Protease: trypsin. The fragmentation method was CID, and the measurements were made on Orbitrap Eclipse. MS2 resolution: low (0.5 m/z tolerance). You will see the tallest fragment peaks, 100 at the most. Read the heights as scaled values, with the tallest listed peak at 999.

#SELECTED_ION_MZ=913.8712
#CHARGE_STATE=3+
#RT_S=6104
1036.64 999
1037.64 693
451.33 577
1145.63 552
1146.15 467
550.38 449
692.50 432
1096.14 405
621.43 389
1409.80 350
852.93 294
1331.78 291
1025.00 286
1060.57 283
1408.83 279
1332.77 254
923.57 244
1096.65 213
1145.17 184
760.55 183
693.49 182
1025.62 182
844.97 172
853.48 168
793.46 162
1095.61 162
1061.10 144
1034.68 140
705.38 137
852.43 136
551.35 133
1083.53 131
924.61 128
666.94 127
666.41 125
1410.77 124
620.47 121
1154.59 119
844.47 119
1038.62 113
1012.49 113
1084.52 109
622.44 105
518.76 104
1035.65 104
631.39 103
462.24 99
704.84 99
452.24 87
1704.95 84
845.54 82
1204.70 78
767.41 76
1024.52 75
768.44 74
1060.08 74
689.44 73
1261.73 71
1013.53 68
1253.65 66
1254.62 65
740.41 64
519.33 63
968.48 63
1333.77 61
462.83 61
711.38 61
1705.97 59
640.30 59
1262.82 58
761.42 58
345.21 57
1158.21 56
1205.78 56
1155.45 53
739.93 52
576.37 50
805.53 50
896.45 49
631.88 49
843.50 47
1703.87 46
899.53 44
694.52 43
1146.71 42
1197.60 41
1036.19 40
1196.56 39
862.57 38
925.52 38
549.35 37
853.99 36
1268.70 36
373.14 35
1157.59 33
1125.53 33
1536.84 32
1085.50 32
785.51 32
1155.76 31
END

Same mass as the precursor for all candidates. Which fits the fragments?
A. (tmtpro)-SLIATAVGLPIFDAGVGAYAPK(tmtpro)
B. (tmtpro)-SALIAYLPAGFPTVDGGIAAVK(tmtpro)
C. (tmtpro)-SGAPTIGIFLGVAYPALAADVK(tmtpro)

(tmtpro)-SALIAYLPAGFPTVDGGIAAVK(tmtpro), labeled B.

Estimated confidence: secure, 99%
Fragment assignments:
| m/z | ion |
|---|---|
| 451.33 | y1 |
| 550.38 | y2 |
| 621.43 | y3 |
| 692.50 | y4 |
| 805.53 | y5 |
| 862.57 | y6 |
| 1034.68 | y8 |
| 1331.78 | y11 |
| 666.41 | y11++ |
| 739.93 | y12++ |
| 1703.87 | y15 |
| 852.43 | y15++ |
| 576.37 | b3 |
| 689.44 | b4 |
| 760.55 | b5 |
| 923.57 | b6 |
| 1036.64 | b7 |
| 1204.70 | b9 |
| 1261.73 | b10 |
| 631.39 | b10++ |
| 1408.83 | b11 |
| 705.38 | b11++ |
| 853.48 | b14++ |
| 1025.00 | b18++ |
| 1060.57 | b19++ |
| 1095.61 | b20++ |
| 1145.63 | b21++ |
| 843.50 | y15-H2O++ |
| 452.24 | y1 13C |
| 551.35 | y2 13C |
| 622.44 | y3 13C |
| 693.49 | y4 13C |
| 761.42 | b5 13C |
| 924.61 | b6 13C |
| 1035.65 | y8 13C |
| 1037.64 | b7 13C |
| 1205.78 | b9 13C |
| 1262.82 | b10 13C |
| 1332.77 | y11 13C |